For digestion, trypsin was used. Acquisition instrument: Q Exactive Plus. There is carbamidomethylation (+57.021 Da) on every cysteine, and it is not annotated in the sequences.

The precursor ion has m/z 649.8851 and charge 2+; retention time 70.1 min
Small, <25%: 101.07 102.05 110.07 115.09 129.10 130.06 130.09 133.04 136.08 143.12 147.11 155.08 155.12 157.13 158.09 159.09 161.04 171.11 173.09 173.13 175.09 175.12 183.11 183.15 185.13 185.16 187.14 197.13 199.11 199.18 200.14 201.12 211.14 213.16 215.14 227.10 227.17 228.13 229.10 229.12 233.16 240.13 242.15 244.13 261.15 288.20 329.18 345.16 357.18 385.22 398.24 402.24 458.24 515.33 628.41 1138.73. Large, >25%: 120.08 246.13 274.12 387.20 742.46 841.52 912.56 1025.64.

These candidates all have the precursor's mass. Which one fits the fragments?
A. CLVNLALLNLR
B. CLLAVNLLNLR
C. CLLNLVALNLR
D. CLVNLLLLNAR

B fits best. Matches among the b and y ions: 8 for A, 13 for B, 9 for C and 4 for D.

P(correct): 99%
Annotation:
  133.04 a1
  143.12 int. AV-CO
  157.13 int. LA-CO
  158.09 y1-NH3
  171.11 int. AV
  175.12 y1
  185.13 int. LA
  199.18 int. LL-CO
  200.14 int. NL-CO
  227.17 int. LL
  228.13 int. NL
  246.13 a2
  274.12 b2
  288.20 y2
  385.22 y3-NH3
  387.20 b3
  398.24 int. LAVN
  402.24 y3
  458.24 b4
  515.33 y4
  628.41 y5
  742.46 y6
  841.52 y7
  912.56 y8
  1025.64 y9
  1138.73 y10